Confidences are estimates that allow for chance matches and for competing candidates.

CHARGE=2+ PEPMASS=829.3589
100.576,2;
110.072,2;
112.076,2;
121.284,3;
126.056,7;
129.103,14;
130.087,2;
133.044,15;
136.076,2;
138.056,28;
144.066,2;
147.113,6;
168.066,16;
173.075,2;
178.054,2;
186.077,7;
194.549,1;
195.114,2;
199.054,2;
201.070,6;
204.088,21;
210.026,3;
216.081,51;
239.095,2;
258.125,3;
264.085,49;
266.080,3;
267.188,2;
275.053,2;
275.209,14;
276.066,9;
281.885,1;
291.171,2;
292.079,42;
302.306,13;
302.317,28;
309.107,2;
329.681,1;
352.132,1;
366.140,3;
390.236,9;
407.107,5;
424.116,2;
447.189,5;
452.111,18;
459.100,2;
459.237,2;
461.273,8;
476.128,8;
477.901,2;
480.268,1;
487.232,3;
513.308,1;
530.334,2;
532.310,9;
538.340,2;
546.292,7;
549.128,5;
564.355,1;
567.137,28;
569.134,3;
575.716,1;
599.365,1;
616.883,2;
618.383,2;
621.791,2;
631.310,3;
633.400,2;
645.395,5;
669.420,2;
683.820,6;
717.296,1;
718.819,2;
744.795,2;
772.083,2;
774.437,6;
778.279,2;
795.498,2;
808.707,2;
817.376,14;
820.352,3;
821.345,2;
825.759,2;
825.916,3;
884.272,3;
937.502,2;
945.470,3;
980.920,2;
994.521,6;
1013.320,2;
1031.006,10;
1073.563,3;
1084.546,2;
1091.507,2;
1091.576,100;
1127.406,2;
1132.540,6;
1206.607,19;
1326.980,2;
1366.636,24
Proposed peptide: C[+57.0215]MC[+57.0215]DPGYELAADKK [secure, 99%]
Formula: C68H108N18O24S3
Monoisotopic mass: 1656.6946 Da
Bond coverage: 12 of 13
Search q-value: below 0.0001
Taxon: Bos taurus
Precursor neutral mass: 1656.703 Da
Matched peaks: [(147.11, "y1"), (275.21, "y2"), (390.24, "y3"), (461.27, "y4"), (532.31, "y5"), (645.40, "y6"), (774.44, "y7"), (937.50, "y8"), (994.52, "y9"), (1091.58, "y10"), (546.29, "y10 2+"), (1206.61, "y11"), (1366.64, "y12"), (683.82, "y12 2+"), (292.08, "b2"), (452.11, "b3"), (567.14, "b4"), (884.27, "b7"), (1013.32, "b8"), (129.10, "y1-H2O"), (130.09, "y1-NH3"), (1073.56, "y10-H2O"), (549.13, "b4-H2O"), (133.04, "a1"), (264.09, "a2"), (424.12, "a3"), (820.35, "precursor-H2O 2+"), (276.07, "int. C[+57.0215]D"), (407.11, "int. MC[+57.0215]D"), (447.19, "int. PGYE"), (631.31, "int. PGYELA"), (136.08, "imm Y")]

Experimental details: The biological source of the sample is Bos taurus. Sample conditions: material: in vitro matured oocytes (pool of 200). Peptides were produced with trypsin as the protease. MS used: Q Exactive.